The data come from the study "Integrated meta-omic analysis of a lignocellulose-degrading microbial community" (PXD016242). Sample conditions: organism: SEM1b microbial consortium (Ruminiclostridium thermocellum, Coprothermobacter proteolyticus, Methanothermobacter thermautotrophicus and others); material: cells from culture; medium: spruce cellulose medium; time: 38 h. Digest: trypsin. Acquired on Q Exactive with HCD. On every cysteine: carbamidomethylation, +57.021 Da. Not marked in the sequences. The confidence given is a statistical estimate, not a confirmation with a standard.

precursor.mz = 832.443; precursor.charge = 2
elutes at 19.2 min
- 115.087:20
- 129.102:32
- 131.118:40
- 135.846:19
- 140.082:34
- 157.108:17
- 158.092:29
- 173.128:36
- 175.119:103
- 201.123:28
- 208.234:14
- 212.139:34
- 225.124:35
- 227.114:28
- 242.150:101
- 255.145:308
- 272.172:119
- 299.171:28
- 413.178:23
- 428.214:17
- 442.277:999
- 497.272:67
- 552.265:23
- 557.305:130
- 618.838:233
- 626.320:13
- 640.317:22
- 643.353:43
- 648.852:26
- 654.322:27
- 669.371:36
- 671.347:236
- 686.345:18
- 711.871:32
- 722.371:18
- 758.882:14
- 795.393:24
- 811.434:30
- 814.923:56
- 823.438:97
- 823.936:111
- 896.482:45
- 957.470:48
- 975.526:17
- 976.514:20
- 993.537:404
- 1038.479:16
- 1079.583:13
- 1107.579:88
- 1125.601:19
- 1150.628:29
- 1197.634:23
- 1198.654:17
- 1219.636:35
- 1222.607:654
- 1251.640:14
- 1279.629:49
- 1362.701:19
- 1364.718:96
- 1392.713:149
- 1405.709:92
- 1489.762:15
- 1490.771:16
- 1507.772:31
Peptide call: IQGESRPPIEDGLPR (99%)
Modifications: none
Theoretical neutral mass: 1662.8689 Da
Bond coverage: 11 of 14
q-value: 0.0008
Neutral mass: 1662.871 Da
Cleavage: one end was not made by the enzyme
Residues whose order the peaks leave open: I1-Q2, S5-R6, P8-I9
Fragment matches: {"y4": 442.28, "b11": 1222.61, "y9": 993.54, "y2-NH3": 255.15, "b6": 671.35, "y11^2": 618.84, "b13": 1392.71, "y5": 557.31, "y2": 272.17, "precursor-NH3^2": 823.94, "y1": 175.12, "b2": 242.15, "precursor-H2O^2": 823.44, "a13": 1364.72, "y13-NH3": 1405.71, "b10": 1107.58, "y9^2": 497.27, "b12": 1279.63, "y8": 896.48, "a6": 643.35, "b2-NH3": 225.12, "y11-NH3": 1219.64, "y13^2": 711.87, "y1-NH3": 158.09, "b3": 299.17, "b6-NH3": 654.32, "int PPIED": 552.27, "b12^2": 640.32, "y9-NH3": 976.51, "y6": 686.35, "y9-H2O": 975.53, "b4": 428.21, "y1-H2O": 157.11, "b14 iso1": 1490.77, "b14": 1489.76, "a12": 1251.64, "a10": 1079.58}